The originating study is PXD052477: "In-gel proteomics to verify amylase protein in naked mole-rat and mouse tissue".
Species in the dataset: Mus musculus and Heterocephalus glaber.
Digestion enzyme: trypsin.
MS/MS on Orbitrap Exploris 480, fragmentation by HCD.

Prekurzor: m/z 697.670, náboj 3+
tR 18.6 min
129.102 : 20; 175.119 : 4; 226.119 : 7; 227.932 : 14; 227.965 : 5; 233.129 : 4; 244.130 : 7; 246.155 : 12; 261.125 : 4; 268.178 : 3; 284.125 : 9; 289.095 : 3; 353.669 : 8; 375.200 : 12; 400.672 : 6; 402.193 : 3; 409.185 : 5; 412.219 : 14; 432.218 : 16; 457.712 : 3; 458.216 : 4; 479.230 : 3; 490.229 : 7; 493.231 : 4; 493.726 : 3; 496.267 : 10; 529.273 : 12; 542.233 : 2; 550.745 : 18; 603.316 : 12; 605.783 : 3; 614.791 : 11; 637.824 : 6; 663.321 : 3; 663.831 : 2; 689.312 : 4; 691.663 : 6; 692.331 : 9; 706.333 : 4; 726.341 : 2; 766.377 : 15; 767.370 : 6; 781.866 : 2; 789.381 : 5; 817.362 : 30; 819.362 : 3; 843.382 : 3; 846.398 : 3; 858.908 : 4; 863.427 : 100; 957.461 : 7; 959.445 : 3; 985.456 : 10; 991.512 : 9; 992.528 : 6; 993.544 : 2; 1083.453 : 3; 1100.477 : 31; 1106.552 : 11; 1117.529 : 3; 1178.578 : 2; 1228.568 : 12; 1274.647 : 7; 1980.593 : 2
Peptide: KREDC[Carbamidomethyl]QPADKPYIDEAR (confident, 99%)
Modifications: carbamidomethylation on C5
Molecular formula: C87H139N27O31S
Cleavages seen: 13 of 16
Protein match: Carboxymethylenebutenolidase homolog (Cmbl, G5B709)
Residues: 218-234
Fragment annotation: 175.12 y1+ | 246.16 y2+ | 375.20 y3+ | 490.23 y4+ | 603.32 y5+ | 766.38 y6+ | 863.43 y7+ | 432.22 y7++ | 991.51 y8+ | 496.27 y8++ | 1106.55 y9+ | 1274.65 y11+ | 637.82 y11++ | 781.87 y13++ | 529.27 b4+ | 689.31 b5+ | 817.36 b6+ | 409.19 b6++ | 457.71 b7++ | 985.46 b8+ | 493.23 b8++ | 1100.48 b9+ | 550.75 b9++ | 1228.57 b10+ | 614.79 b10++ | 663.32 b11++ | 858.91 b14++ | 846.40 y7-NH3+ | 268.18 b2-NH3+ | 400.67 b6-NH3++ | 1083.45 b9-NH3+ | 542.23 b9-NH3++ | 605.78 b10-H2O++ | 957.46 a8+ | 691.66 precursor-H2O+++ | 226.12 int QP | 233.13 int PY-CO | 244.13 int DK | 261.13 int PY | 284.13 int PAD | 289.10 int C[Carbamidomethyl]Q | 412.22 int PADK | 458.22 b7++ iso1